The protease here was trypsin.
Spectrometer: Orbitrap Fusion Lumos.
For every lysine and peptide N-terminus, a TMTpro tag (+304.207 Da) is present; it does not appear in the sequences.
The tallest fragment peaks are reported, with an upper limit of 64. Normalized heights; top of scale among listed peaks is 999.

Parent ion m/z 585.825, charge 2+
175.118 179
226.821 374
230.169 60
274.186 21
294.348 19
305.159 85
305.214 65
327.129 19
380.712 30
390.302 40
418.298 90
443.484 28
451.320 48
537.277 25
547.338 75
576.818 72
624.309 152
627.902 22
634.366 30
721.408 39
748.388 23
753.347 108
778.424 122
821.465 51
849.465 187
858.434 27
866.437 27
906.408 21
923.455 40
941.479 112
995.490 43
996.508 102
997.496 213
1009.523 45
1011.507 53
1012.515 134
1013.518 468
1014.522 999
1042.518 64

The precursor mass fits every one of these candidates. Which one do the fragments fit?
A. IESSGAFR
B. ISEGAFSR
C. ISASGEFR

A, IESSGAFR.

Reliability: confident, 99%
Interpreted peaks: 849.465 b6; 175.118 y1; 624.309 y6; 778.424 b5; 753.347 y7; 418.298 b1; 305.159 y2-NH3; 547.338 b2; 576.818 parent-H2O 2+; 305.214 cleaved tag; 821.465 a6; 390.302 a1; 721.408 b4; 634.366 b3; 537.277 y5